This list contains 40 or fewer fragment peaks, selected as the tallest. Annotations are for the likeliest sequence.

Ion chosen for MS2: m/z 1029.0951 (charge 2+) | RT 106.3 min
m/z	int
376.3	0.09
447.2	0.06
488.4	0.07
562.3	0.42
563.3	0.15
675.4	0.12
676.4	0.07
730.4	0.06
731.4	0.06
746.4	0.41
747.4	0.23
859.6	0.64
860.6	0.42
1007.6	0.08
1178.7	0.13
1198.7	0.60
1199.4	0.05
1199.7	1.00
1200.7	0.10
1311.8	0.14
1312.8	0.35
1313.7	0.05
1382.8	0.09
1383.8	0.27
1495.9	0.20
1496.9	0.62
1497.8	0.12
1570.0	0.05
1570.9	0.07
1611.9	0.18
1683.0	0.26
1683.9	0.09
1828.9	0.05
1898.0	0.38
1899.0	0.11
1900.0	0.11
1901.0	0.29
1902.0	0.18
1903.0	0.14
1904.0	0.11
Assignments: b1 (376.3), b2 (447.2), y4 (488.4), b3 (562.3), b3 M+1 (563.3), b4 (675.4), b4 M+1 (676.4), y6 (730.4), b5 (746.4), b5 M+1 (747.4), b6 or y7 (859.6), y10 (1198.7), y11 (1311.8), y12 (1382.8), y13 (1495.9), b12 (1570.0), b13 (1683.0), b13 M+1 (1683.9)
Best candidate: [TMTpro]-AADLALPIEELELTVR
Posterior probability: 0.99
Molecular formula: C86[13C]7H158N20[15N]2O29
Monoisotopic mass: 2056.1741 Da
Precursor error: +0.8 ppm
Share of listed intensity explained: 43%
Cleavages seen: 9 of 15
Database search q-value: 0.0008
Protein's organism: Streptomyces formicae
Order taken from the database: P7-E10, L11-E12, T14-R16

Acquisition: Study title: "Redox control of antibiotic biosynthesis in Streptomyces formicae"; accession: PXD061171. Sample from Streptomyces formicae. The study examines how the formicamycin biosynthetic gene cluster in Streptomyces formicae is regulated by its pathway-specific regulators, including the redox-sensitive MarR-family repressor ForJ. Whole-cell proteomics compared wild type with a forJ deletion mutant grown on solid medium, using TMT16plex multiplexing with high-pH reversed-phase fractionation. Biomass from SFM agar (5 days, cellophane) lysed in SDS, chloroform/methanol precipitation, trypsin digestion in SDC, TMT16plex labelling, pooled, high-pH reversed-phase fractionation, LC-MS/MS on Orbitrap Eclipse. Proteins were cut into peptides with trypsin. For these measurements the instrument was Orbitrap Eclipse and fragmentation was done by CID. Fragment tolerance: 0.5 m/z.